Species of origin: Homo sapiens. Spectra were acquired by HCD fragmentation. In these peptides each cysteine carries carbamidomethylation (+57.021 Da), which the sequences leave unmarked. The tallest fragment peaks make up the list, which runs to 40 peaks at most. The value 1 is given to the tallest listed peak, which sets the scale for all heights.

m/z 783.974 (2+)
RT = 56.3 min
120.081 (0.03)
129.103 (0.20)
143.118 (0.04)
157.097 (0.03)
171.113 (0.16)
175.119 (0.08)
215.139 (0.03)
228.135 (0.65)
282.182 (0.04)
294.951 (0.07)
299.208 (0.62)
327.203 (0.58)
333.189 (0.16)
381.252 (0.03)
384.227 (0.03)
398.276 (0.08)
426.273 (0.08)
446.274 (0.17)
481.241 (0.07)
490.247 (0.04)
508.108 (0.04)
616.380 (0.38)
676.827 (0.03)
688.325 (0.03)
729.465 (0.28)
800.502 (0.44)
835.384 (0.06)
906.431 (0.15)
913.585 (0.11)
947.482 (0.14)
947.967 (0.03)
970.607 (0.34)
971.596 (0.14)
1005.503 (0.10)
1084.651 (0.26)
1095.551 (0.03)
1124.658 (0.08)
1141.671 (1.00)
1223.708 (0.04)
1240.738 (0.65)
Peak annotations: y(1) at 175.119, y(3) at 333.189, y(4) at 446.274, y(6) at 616.380, y(7) at 729.465, y(8) at 800.502, y(9) at 913.585, y(10) at 970.607, y(11) at 1084.651, y(12) at 1141.671, y(13) at 1240.738, b(2) at 171.113, b(3) at 228.135, b(4) at 327.203, b(5) at 426.273, y(13)-NH3 at 1223.708, a(2) at 143.118, a(4) at 299.208, a(5) at 398.276, int. GV-CO at 129.103, int. GV at 157.097
Top candidate: VAGVVGNGLALGILSAR 99%
Chemical formula: C69H123N21O20 | Theoretical neutral mass: 1565.9253 Da | Explained intensity: 84% | Bond coverage: 13 of 16 | Residues whose order the peaks leave open: V1-A2, G12-I13, S15-A16